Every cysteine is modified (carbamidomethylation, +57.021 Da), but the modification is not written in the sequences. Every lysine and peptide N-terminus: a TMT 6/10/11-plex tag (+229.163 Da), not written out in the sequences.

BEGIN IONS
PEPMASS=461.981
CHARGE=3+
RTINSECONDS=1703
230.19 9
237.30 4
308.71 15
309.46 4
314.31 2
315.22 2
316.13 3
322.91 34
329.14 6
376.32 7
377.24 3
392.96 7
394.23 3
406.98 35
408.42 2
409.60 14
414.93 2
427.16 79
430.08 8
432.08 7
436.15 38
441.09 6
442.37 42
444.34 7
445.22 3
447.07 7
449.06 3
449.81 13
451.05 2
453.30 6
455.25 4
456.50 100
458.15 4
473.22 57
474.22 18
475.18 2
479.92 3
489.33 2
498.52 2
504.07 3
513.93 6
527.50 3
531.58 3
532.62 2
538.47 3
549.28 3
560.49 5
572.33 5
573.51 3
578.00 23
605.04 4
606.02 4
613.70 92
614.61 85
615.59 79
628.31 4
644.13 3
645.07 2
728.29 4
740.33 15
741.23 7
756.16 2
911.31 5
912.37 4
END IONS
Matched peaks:
* 473.22 = y2
* 572.33 = y3
* 740.33 = y5
* 549.28 = y6++
* 406.98 = b4++
* 456.50 = b5++
* 474.22 = y2 M+1
* 741.23 = y5 M+1
Possible sequences:
1. GKPAVPK, 99%
Modifications: only the fixed ones; Elemental formula: C56[13C]12H117N12[15N]3O14; Theoretical neutral mass: 1382.9218 Da; Share of listed intensity explained: 26%; Backbone bonds with an ion: 4 of 6; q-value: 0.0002; From protein: Striatin-interacting proteins 2 (Strip2, Q8C9H6); Residues: 33-39

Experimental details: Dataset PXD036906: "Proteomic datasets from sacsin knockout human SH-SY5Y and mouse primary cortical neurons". This sample is of Mus musculus origin. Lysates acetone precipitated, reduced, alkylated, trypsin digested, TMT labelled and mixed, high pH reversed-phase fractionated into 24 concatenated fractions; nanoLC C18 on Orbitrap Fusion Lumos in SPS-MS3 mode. Proteins were cut into peptides with trypsin. The experiment used CID for fragmentation. Fragment m/z values are accurate only to about 0.5.